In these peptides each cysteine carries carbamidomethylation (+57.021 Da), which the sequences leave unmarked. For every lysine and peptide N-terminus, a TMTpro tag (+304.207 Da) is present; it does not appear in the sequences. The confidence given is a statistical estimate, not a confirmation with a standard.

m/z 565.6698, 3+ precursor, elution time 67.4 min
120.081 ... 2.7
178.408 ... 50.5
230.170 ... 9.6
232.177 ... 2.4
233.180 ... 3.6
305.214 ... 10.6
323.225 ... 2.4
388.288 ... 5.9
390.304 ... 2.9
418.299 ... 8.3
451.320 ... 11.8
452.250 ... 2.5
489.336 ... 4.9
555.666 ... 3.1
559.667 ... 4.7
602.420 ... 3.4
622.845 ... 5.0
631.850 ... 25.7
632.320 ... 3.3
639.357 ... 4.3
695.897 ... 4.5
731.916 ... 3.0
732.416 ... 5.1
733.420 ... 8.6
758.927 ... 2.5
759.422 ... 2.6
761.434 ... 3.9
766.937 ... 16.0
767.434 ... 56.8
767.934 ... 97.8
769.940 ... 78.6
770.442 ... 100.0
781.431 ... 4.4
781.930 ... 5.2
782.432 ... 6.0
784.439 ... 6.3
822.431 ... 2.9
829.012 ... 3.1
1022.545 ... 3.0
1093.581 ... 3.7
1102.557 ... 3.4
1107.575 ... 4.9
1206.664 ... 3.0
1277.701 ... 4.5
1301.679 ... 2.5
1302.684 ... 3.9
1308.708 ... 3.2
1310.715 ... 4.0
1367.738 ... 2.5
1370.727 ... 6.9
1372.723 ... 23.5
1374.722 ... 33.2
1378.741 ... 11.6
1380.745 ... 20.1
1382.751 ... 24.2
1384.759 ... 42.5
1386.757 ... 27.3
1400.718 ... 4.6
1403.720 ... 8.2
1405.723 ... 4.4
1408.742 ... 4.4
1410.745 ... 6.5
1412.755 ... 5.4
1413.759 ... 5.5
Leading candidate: LALASLGYEK + a sodium ion in place of a proton (+21.982 Da) (site open), probability 40%; or other, probability 60%
Measured neutral mass: 1693.988 Da
Annotated peaks: tag ion 305.214, a1 390.304, b1 418.299, y1 451.320, b2 489.336, p-H2O+++ 559.667, b3 602.420, y9++ 639.357, y4 822.431, y6 1022.545, y7 1093.581, y8 1206.664, y9 1277.701

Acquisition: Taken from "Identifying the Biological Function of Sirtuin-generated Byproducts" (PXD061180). This sample is of Homo sapiens origin. The sample: strain: HCT116; material: cell lysate; extract: soluble fraction after 48-58 °C heat gradient; multiplexed treatments: water control, O-acetyl-ADP-ribose, ADP-ribose, nicotinamide, NAD, AMP (1 mM each). Proteins were digested with trypsin. Instrument and fragmentation method: Orbitrap Fusion Lumos, HCD.